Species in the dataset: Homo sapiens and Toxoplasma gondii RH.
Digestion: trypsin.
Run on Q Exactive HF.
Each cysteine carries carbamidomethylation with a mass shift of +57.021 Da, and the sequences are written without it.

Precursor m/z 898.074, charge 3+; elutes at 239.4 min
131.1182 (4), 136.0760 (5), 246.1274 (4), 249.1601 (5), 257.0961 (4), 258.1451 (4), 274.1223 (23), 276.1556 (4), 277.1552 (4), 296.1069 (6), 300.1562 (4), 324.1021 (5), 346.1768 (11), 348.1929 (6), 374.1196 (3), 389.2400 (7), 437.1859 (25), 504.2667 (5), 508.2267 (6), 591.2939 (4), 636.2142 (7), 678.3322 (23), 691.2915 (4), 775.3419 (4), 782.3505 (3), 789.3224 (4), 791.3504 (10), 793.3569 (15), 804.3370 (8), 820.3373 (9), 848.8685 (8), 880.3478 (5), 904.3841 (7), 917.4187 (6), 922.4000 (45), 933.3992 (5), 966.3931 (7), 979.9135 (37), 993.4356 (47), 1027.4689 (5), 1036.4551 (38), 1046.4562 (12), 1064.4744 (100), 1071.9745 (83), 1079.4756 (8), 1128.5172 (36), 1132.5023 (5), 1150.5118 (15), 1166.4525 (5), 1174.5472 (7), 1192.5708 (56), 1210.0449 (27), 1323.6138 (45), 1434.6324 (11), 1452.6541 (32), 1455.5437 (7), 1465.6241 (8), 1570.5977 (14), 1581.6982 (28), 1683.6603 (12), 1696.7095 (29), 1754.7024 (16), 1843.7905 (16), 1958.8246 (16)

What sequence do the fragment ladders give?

With a charge of 3+, the precursor at m/z 898.074 amounts to 2691.200 Da as a neutral molecule.

y series from the C-terminal end, starting value H2O + H+ (19.018):
y2 276.1556: +257.1378 = perhaps E + K, or R + T (order unknown)
y3 389.2400: +113.0844 = L/I
y4 504.2667: +115.0267 = D
y5 591.2939: +87.0272 = S
y6 678.3322: +87.0383 = S
y7 793.3569: +115.0247 = D
y8 922.4000: +129.0431 = E
y9 993.4356: +71.0356 = A
y10 1064.4744: +71.0388 = A
y11 1192.5708: +128.0964 = K
y12 1323.6138: +131.0430 = M
y13 1452.6541: +129.0403 = E
y14 1581.6982: +129.0441 = E
y15 1696.7095: +115.0113 = D
y16 1843.7905: +147.0810 = F
y17 1958.8246: +115.0341 = D
MH+ - last y ion: 733.38 = residues not identified by this step

b series from the N-terminal end, starting value H+ (1.007):
b2 274.1223: +273.1150 = perhaps C(+57.02) + L/I, or S + W (order unknown)
b3 437.1859: +163.0636 = Y

Between the cleavages of b 437.1859 and y 1958.8246, by the precursor mass: 297.20 = residues not identified by this step

These singly charged ions give only part of the sequence: [273.1150]Y[297.20]DFDEEMKAAEDSSDL[257.1378]. Any L could be I.

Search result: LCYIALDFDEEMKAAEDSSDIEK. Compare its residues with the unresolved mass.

Gap 273.1150 -> LC[Carbamidomethyl] (273.115)
Gap 297.20 -> IAL (297.205)
Gap 257.1378 -> EK (257.138)
Its calculated mass is 2691.193 Da, and the precursor gives 2691.200.

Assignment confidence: confident
Fragment ions: y2+ (276.1556); y3+ (389.2400); y4+ (504.2667); y5+ (591.2939); y6+ (678.3322); y7+ (793.3569); y8+ (922.4000); y9+ (993.4356); y10+ (1064.4744); y11+ (1192.5708); y12+ (1323.6138); y13+ (1452.6541); y14+ (1581.6982); y14++ (791.3504); y15+ (1696.7095); y15++ (848.8685); y16+ (1843.7905); y17+ (1958.8246); y17++ (979.9135); y18++ (1036.4551); y19++ (1071.9745); y20++ (1128.5172); y21++ (1210.0449); b2+ (274.1223); b3+ (437.1859); y2-H2O+ (258.1451); y7-H2O+ (775.3419); y8-H2O+ (904.3841); y10-H2O+ (1046.4562); y13-H2O+ (1434.6324); y14-H2O++ (782.3505); a2+ (246.1274); int YI-CO (249.1601); int YI (277.1552); int CY-CO (296.1069); int ALD (300.1562); int CY (324.1021); int YIA (348.1929); int DEE (374.1196); int CYIA (508.2267); immonium Y (136.0760)